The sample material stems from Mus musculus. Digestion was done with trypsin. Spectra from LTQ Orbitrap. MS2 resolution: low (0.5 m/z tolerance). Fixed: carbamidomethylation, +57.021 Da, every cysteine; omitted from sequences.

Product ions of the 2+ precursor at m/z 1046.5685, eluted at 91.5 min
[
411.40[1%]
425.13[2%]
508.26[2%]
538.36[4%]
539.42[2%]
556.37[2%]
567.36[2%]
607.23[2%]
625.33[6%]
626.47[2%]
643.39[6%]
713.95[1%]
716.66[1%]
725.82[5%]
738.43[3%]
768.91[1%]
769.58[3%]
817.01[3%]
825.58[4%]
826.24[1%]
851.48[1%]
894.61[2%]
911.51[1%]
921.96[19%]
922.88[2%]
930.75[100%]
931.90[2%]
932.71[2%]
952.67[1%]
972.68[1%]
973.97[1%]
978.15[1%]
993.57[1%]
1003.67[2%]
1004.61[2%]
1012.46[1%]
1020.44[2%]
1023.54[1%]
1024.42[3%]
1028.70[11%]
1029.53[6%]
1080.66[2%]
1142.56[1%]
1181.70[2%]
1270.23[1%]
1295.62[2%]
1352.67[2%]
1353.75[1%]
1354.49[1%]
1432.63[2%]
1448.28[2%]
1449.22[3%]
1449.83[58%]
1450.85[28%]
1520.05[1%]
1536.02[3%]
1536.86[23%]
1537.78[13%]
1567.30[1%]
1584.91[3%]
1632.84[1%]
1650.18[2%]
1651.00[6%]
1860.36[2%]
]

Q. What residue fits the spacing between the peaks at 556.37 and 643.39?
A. Observed difference: 87.02. Matching residue: serine (S). Residue mass: 87.03.

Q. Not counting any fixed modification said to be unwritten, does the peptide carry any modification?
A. Yes (a heavy SILAC label on K19).

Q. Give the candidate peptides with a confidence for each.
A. TMPILSPGNTQTLTELELK[Label:13C(6)]
Match probability: 99%

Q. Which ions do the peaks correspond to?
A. 538.36 b5-18, 539.42 b5-18 M+1, 556.37 b5, 625.33 b6-18, 626.47 b6-18 M+1, 643.39 b6, 738.43 y6, 825.58 y15^2, 911.51 b9, 921.96 y17-18^2 or y17-17^2, 930.75 y17^2, 1080.66 y9, 1352.67 y12, 1353.75 y12 M+1, 1449.83 y13, 1450.85 y13 M+1, 1536.86 y14, 1537.78 y14 M+1, 1584.91 b15

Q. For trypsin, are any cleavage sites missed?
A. No site was missed.

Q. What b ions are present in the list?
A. b5, b6, b9 and b15.

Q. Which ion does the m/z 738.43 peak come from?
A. The m/z 738.43 peak is y6, meaning the last 6 residues (TELELK), charge 1+.